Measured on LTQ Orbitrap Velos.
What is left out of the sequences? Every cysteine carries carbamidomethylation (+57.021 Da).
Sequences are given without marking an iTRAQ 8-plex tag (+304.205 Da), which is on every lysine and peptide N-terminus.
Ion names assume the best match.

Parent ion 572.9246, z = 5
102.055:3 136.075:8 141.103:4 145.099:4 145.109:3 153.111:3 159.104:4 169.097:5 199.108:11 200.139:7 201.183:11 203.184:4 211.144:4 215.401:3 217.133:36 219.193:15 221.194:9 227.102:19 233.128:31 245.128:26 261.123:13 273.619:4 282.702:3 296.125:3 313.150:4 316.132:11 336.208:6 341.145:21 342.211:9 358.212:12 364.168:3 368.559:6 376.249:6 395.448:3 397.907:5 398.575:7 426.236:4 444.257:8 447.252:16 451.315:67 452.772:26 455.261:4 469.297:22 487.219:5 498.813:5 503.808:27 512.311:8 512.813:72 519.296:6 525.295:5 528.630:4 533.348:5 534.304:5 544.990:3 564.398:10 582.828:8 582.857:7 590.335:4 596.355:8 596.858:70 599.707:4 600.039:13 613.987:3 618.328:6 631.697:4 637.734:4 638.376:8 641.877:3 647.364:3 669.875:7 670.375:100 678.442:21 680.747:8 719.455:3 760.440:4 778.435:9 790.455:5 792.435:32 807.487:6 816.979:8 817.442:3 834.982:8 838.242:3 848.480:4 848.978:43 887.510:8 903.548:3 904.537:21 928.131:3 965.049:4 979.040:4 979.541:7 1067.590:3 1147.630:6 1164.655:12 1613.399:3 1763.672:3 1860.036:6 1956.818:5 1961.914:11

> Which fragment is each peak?
y1 451.315, y2 564.398, y2++ 282.702, y3 678.442, y4 807.487, y5 904.537, y5++ 452.772, y6 1067.590, y6++ 534.304, y7 1164.655, y7++ 582.828, b1 376.249, b3++ 469.297, b4++ 512.813, b6++ 596.858, b7++ 670.375, b9++ 792.435, b10++ 848.978, b12++ 979.040, y4-NH3 790.455, y5-NH3 887.510, y5-NH3++ 444.257, y6-H2O++ 525.295, y7-NH3 1147.630, y14-CH4SO 1860.036, b4-H2O++ 503.808, internal PA-CO 141.103, internal PA 169.097, internal PE-CO 199.108, internal LP 211.144, internal PF-CO 217.133, internal PE 227.102, internal PY-CO 233.128, internal PF 245.128, internal PY 261.123, internal PAM(ox) 316.132, internal PEN 341.145, internal PFL 358.212, internal PFLP 455.261, internal PYPE 487.219, internal PFLPY 618.328, imm E 102.055, imm Y 136.075, b12++ M+1 979.541

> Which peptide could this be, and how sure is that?
AEKSPAM(ox)PFLPYPENLK
How sure: near certain, 98%

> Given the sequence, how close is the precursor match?
Computed m/z 572.9267, giving -3.7 ppm error.

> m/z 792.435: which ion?
m/z: 792.435 | Ion: b9++ | Description: the first 9 residues (AEKSPAMPF), charge 2+

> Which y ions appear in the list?
y1, y2, y3, y4, y5, y6 and y7.